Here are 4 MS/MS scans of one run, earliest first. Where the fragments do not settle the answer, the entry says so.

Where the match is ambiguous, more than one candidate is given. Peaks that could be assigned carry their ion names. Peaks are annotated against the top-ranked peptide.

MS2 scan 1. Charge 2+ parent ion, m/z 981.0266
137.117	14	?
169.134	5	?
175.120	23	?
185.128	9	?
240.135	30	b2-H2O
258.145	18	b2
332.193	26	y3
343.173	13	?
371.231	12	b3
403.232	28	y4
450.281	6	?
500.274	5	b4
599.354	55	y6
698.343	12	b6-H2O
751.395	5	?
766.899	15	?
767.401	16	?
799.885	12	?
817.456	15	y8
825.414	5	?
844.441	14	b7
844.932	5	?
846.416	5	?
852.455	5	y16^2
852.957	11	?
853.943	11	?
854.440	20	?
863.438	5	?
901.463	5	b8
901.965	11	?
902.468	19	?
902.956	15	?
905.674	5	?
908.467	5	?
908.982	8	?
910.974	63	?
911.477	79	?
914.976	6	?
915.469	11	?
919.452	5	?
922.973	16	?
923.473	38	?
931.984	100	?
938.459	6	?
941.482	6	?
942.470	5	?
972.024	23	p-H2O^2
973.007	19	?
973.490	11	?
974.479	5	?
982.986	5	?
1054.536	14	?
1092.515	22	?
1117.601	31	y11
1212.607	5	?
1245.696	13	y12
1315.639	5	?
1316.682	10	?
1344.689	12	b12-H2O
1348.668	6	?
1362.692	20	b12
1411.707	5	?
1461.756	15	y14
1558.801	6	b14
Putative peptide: EKIESEKGKDAFPVAGQK [firm, 99%]
Theoretical neutral mass: 1960.0266 Da; Precursor mass error: +6.2 ppm; Residues whose order the peaks leave open: E1-K2, S5-E6, K9-D10, A11-F12, P13-V14, G16-K18

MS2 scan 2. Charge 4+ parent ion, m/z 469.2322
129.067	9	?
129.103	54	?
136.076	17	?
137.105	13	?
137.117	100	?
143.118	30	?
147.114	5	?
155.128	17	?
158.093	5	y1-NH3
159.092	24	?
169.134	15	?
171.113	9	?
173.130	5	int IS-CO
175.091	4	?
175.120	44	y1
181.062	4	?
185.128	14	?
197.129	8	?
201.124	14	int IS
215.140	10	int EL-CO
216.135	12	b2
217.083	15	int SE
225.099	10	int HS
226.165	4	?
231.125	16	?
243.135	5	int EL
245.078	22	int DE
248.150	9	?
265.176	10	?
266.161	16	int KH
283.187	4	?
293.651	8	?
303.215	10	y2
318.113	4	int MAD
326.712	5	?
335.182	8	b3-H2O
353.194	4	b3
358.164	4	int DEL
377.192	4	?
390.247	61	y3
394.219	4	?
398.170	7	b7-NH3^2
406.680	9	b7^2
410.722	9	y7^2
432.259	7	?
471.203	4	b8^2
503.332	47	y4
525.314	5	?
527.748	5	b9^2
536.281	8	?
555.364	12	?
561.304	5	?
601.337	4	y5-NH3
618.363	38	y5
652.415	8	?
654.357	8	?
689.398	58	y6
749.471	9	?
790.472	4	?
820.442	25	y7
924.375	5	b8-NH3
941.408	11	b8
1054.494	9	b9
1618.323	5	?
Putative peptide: SKHSEQDELMADISKR [tentative, 40%]; alternatively SKHSEQ(+0.98)NELMADISKR [speculative, 30%]; alternatively SKHSEQN(+0.98)ELMADISKR [speculative, 15%]

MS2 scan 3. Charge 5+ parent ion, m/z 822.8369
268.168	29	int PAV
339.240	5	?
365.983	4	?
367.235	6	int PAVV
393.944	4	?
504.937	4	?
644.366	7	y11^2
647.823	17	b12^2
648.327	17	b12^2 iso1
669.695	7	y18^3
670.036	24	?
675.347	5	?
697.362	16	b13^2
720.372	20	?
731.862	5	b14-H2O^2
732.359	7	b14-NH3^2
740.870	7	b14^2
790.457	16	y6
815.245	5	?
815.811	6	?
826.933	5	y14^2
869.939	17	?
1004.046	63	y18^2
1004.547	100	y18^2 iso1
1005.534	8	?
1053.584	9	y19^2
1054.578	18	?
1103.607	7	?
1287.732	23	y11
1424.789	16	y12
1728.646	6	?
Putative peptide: KINNAHTIGC(+57.02)NAVSWAPAVVPGSLIDHPSGQKPNYIKR [tentative, 60%]

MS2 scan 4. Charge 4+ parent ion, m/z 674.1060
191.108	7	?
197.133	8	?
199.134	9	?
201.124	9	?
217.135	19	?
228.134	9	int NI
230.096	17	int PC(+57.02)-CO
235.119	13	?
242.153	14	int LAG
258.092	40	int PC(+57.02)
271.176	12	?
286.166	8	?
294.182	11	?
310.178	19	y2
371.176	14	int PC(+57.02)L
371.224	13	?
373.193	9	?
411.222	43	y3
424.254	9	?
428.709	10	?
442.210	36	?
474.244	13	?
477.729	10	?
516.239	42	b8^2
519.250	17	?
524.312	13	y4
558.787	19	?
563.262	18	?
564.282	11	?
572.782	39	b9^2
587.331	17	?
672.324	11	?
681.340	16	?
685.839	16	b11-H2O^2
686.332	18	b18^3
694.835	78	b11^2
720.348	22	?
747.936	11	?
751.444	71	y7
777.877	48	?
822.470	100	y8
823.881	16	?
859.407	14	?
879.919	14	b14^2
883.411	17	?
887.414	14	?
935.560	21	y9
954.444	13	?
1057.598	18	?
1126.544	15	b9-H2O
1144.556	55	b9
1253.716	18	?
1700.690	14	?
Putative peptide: EKHQEQHNIPFPC(+57.02)LLAGGLLTYK [good, 90%]
Theoretical neutral mass: 2692.3795 Da; Precursor mass error: +5.7 ppm; Residues whose order the peaks leave open: E1-N8, P10-F11, P12-L14, Y22-K23

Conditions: This one is from Homo sapiens. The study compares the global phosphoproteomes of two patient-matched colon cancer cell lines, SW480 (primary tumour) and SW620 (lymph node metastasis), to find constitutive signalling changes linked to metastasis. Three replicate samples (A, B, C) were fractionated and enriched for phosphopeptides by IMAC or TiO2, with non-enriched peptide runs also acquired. Cell lysates digested; peptides fractionated (HLB fractions), phosphopeptides enriched by IMAC (fractions 1, 2-3) or TiO2 (elutions 1, 2); non-enriched peptides also analysed; LC-MS/MS on Q Exactive, duplicate injections. Sample conditions: material: cultured colon cancer cells; method: Q Exactive LC-MS/MS. Proteins were cut into peptides with trypsin. How were the ions fragmented? By HCD.